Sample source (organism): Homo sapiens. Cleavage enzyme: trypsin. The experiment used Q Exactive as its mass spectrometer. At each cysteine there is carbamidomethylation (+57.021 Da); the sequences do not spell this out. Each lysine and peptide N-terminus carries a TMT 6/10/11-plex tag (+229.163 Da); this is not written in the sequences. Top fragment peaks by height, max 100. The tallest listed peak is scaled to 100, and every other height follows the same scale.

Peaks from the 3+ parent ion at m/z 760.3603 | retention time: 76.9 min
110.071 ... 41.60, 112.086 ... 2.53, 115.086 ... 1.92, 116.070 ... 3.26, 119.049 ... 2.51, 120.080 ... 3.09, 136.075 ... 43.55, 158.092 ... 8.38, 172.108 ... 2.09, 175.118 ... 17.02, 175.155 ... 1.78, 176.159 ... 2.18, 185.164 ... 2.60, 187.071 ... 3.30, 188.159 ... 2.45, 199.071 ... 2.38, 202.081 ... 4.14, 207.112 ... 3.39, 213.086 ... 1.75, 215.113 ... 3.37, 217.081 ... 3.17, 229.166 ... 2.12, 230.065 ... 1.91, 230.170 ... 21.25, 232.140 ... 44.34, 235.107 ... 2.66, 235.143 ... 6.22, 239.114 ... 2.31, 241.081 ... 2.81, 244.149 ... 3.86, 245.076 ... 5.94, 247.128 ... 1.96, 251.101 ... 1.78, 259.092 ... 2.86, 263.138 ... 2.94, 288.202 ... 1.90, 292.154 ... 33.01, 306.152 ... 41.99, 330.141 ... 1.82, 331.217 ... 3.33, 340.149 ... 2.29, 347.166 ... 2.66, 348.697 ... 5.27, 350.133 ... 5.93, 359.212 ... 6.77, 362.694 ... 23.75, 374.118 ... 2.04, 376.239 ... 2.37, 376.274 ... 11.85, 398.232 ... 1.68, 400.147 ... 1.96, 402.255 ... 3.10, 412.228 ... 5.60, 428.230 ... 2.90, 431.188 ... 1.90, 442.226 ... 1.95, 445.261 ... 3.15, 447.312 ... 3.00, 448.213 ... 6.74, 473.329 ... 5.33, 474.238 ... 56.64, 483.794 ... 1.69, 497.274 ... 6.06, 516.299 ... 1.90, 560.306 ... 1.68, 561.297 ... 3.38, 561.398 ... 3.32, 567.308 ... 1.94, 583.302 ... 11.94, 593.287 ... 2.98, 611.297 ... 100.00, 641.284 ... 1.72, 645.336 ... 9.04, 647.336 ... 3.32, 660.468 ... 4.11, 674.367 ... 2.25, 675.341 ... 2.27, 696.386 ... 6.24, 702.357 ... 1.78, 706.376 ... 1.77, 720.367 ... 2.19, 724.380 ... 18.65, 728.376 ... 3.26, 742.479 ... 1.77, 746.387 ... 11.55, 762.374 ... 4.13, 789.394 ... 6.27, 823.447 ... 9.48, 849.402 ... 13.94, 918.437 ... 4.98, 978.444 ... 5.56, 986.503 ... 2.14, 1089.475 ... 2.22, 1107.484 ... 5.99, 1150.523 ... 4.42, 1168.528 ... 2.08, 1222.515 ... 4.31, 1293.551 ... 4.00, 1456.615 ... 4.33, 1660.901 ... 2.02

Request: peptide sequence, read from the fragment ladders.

For the precursor at m/z 760.3603 in charge state 3+, the neutral mass is 2278.059 Da.

y ladder from the C-terminus, baseline water + proton = 19.018:
y1 175.118: +156.100 = R
y2 232.140: +57.022 = G
y3 347.166: +115.026 = D
y4 448.213: +101.047 = T
y5 561.297: +113.084 = L/I
y6 675.341: +114.044 = N
y7 762.374: +87.033 = S
y8 849.402: +87.028 = S
y9 978.444: +129.042 = E
y10 1107.484: +129.040 = E
y11 1222.515: +115.031 = D
y12 1293.551: +71.036 = A
y13 1456.615: +163.064 = Y
From the end of the y ladder to the whole peptide (MH+): 822.45 = a gap (residues unknown)

In the b series, reading runs from the N-terminus and begins at a proton (1.007):
b1 359.212: +358.205 = E with the terminal +229.16
b2 474.238: +115.026 = D
b3 611.297: +137.059 = H
b4 724.380: +113.083 = L/I
b5 823.447: +99.067 = V
b6 986.503: +163.056 = Y

Peptide matched to the spectrum: EDHLVYADEESSNITDGR, computed mass 2278.055 Da. The masses do not tell L from I, so that choice is not read from the ladders.

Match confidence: 99%
Annotated peaks:
175.118	y1
232.140	y2
347.166	y3
448.213	y4
561.297	y5
675.341	y6
762.374	y7
849.402	y8
978.444	y9
1107.484	y10
1222.515	y11
1293.551	y12
1456.615	y13
359.212	b1
474.238	b2
611.297	b3
306.152	b3^2
724.380	b4
362.694	b4^2
823.447	b5
412.228	b5^2
986.503	b6
158.092	y1-NH3
215.113	y2-NH3
330.141	y3-NH3
431.188	y4-NH3
1089.475	y10-H2O
593.287	b3-H2O
706.376	b4-H2O
331.217	a1
583.302	a3
696.386	a4
187.071	int. AD
199.071	int. ES-H2O
202.081	int. SN
207.112	int. YA-CO
217.081	int. ES
235.107	int. YA
235.143	int. VY-CO
241.081	int. EE-H2O
245.076	int. DE
259.092	int. EE
263.138	int. VY
350.133	int. YAD
374.118	int. DEE
110.071	H immonium
112.086	R-NH3 immonium
136.075	Y immonium
230.170	whole tag
Another precursor seems to contribute: SQASADEYSYVA (2+), giving b2 445.261, b3 516.299, b5 674.367, b6 789.394, b7 918.437, b9 1168.528